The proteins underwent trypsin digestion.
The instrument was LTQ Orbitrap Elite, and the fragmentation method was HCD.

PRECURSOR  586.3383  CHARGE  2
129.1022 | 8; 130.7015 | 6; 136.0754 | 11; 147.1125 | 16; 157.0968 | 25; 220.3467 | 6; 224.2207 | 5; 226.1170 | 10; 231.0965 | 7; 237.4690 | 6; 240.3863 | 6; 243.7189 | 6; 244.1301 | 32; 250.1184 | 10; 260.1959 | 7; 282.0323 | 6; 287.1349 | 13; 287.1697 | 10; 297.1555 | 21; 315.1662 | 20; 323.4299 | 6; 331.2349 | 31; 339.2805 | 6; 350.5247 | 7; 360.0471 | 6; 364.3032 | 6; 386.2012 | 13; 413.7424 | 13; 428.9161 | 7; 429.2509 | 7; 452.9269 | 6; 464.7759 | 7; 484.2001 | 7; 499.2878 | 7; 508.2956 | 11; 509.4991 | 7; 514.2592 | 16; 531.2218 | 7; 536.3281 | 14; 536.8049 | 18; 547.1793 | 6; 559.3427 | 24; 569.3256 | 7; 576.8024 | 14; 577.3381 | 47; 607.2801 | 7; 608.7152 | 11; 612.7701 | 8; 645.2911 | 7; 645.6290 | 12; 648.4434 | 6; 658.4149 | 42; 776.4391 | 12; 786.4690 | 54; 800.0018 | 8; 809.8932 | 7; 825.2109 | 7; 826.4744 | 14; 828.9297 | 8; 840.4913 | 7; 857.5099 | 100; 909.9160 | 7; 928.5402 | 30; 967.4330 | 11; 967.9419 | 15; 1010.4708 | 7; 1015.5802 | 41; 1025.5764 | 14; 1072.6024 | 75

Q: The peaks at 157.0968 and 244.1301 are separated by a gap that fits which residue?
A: A residue mass of 87.0320, that of serine (S), matches the observed gap of 87.0333.

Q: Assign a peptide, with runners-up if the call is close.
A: VGSAAQVK[Succinyl]ALK (prob. 0.99)

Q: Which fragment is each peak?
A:
y7+	857.5099
y10+	1072.6024
y6+	786.4690
parent-H2O++	577.3381
y5+	658.4149
y9+	1015.5802
b3+	244.1301
y3+	331.2349
y8+	928.5402
b2+	157.0968
y4+	559.3427
b4-H2O+	297.1555
b4+	315.1662
y10++	536.8049
b6+	514.2592
y1+	147.1125
b10+	1025.5764
b5+	386.2012
internal-GSAA	287.1349
y9++	508.2956
b3-H2O+	226.1170
a4+	287.1697
a2+	129.1022
y9-H2O++	499.2878
y7++	429.2509
y8++	464.7759
y2+	260.1959
y7-NH3+	840.4913